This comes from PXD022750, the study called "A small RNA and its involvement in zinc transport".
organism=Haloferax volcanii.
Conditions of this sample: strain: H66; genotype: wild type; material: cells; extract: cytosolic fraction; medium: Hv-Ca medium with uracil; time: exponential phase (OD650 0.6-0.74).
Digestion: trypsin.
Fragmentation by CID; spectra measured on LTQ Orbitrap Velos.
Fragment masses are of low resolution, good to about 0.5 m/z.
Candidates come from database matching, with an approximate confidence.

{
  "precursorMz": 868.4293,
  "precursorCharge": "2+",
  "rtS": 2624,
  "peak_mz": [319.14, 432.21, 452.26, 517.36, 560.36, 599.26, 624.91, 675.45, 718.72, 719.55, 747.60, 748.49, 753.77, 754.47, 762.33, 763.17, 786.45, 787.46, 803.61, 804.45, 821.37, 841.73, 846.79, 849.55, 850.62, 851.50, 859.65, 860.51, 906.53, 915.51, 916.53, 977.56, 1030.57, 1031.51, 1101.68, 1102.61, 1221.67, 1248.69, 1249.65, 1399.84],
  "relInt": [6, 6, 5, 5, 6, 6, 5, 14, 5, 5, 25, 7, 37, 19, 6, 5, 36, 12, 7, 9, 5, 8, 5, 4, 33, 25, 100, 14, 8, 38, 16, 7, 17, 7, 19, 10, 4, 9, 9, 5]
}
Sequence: ELGSTFADEPEKISGR
Reliability: 99%
Modified residues: none
Chemical formula: C74H118N20O28
Calculated mass: 1734.8424 Da
Share of listed intensity explained: 59%
Observed mass: 1734.844 Da
Assigned peaks:
319.14 → y3
432.21 → y4
560.36 → y5
624.91 → y11(2+)
675.45 → y12(2+)
747.60 → y14(2+)
786.45 → y7
787.46 → y7 isotope
821.37 → b8
859.65 → parent-18(2+)
915.51 → y8
916.53 → y8 isotope
1030.57 → y9
1031.51 → y9 isotope
1101.68 → y10
1102.61 → y10 isotope
1248.69 → y11
1399.84 → b13-18